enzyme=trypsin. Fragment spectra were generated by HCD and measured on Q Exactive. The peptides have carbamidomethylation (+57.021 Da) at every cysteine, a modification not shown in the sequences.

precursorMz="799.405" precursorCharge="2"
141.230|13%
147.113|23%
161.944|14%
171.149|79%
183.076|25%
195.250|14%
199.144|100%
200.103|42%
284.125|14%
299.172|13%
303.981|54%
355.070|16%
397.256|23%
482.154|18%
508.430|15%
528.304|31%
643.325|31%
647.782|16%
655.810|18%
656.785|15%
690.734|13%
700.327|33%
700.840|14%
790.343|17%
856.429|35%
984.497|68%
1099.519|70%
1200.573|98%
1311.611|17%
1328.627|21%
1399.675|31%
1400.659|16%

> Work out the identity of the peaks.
{"199.144": "b2", "1200.573": "y11", "171.149": "a2", "1099.519": "y10", "984.497": "y9", "200.103": "internal AQ", "856.429": "b9", "700.327": "y13^2+", "1399.675": "y13", "528.304": "y4", "643.325": "y5", "147.113": "y1", "397.256": "y3", "1328.627": "y12", "655.810": "y12-H2O^2+", "1311.611": "y12-NH3", "299.172": "internal VAQ"}

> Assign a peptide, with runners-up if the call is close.
VVAQTDGANVDMHLK
ID confidence: 99%
Not ruled out: none in contention

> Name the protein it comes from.
Gap junction alpha-1 protein (GJA1, P18246), residues 115 to 129.